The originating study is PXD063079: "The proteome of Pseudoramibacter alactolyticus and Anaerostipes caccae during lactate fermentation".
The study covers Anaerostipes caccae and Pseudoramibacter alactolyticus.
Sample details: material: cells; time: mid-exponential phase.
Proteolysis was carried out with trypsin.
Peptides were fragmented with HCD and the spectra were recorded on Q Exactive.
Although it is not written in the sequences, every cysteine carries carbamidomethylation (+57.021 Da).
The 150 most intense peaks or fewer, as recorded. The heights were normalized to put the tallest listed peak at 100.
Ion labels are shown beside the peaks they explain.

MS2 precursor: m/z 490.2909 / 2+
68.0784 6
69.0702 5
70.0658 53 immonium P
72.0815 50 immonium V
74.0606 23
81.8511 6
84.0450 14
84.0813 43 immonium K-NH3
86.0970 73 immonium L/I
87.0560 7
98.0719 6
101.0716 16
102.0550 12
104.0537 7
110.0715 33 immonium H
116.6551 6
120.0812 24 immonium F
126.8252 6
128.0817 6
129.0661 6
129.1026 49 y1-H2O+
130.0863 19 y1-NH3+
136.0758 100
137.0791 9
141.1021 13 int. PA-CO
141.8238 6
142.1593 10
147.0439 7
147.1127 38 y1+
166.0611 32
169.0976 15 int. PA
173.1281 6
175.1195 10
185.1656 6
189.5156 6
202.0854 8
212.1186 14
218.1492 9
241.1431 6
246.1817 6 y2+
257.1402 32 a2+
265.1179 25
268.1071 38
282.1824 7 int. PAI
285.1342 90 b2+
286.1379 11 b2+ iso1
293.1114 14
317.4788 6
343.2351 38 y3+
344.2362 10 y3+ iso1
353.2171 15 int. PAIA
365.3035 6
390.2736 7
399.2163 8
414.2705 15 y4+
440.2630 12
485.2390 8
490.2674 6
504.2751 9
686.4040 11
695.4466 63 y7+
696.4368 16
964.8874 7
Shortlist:
1. FHPAIAPVK (99%)
Formula: C48H74N12O10
Precursor error: +2.2 ppm
Taxon: Anaerostipes caccae
Residues whose order the peaks leave open: F1-H2, P3-I5